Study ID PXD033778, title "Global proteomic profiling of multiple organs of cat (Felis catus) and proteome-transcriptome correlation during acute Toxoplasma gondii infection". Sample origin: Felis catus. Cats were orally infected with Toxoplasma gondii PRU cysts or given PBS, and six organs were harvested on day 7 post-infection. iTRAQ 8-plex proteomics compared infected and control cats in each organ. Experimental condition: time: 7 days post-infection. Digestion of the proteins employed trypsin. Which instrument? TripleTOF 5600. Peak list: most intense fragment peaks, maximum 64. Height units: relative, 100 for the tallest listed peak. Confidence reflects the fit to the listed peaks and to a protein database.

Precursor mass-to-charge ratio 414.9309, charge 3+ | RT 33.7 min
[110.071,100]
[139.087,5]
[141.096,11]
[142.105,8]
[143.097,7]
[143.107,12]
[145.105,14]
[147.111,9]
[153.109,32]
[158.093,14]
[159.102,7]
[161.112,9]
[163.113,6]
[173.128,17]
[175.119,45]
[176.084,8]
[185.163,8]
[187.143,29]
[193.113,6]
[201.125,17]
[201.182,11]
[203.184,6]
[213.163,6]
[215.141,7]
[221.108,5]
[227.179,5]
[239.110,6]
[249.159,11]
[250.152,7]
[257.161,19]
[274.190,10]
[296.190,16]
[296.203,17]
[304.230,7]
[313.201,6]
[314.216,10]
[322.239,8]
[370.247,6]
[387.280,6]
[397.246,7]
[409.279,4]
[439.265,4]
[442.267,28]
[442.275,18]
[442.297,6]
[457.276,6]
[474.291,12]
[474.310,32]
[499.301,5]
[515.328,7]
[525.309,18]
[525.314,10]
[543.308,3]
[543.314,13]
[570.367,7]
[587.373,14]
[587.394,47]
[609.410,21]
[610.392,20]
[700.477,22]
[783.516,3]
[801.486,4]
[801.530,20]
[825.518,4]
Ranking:
* [+304.2054]-HTLLSLVR	near certain
From protein: UBR-type domain-containing protein (UBR4, A0ABI7ZK53)
Order not shown by the fragments: none
Peak identities: 110.071 is imm. H, 158.093 is y1-NH3, 173.128 is internal LS-CO, 175.119 is y1, 201.125 is internal LS, 213.163 is internal LV, 215.141 is internal TL, 227.179 is internal LL, 257.161 is y2-NH3, 274.190 is y2, 370.247 is y3-NH3, 387.280 is y3, 442.275 is b1, 457.276 is y4-NH3, 474.310 is y4, 515.328 is a2, 525.309 is b2-H2O, 543.314 is b2, 570.367 is y5-NH3, 587.394 is y5, 700.477 is y6, 783.516 is y7-H2O, 801.530 is y7